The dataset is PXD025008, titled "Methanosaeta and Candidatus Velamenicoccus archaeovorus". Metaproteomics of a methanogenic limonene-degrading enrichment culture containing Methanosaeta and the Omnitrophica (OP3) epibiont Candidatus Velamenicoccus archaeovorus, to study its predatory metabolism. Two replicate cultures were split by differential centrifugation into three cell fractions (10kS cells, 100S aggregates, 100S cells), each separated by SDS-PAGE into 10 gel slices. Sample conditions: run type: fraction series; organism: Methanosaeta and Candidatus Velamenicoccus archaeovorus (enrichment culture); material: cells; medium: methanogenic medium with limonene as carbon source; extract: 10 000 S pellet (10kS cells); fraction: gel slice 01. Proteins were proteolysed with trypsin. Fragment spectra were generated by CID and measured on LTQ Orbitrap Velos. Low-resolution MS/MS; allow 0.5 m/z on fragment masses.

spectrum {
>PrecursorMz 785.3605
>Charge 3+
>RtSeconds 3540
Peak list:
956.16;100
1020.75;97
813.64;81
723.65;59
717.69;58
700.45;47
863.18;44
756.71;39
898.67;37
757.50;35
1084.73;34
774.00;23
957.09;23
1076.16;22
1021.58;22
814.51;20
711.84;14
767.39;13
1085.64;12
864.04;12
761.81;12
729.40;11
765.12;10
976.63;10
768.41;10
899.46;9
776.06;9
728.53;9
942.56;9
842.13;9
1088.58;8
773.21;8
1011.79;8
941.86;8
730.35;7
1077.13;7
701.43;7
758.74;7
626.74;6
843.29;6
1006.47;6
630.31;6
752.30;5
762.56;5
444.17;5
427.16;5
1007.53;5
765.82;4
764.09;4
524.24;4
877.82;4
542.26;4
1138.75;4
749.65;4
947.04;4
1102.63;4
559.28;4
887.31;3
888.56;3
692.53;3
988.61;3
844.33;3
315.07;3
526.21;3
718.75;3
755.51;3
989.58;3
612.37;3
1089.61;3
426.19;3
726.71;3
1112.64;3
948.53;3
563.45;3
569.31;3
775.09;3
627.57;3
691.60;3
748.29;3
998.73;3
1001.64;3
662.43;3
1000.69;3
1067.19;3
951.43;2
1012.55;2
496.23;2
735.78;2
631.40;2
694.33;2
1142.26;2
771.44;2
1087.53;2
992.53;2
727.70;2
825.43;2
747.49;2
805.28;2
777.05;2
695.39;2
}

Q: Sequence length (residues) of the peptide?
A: 20 residues.

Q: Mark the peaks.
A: 956.16: y16 2+ | 1020.75: y17 2+ | 813.64: y13 2+ | 723.65: y18 3+ | 700.45: y11 2+ | 863.18: y14 2+ | 756.71: y12 2+ | 898.67: y15 2+ | 1084.73: y18 2+ | 761.81: y19 3+ | 729.40: b7 | 630.31: b6 | 444.17: b4 | 1102.63: b10 | 559.28: b5 | 315.07: b3 | 631.40: b6 isotope

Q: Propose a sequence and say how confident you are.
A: {"ADQEDAVIIFDHNESQYGFR": 0.99}

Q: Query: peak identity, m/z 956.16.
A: Peak m/z 956.16 -> y16 2+: the last 16 residues (DAVIIFDHNESQYGFR), charge 2+.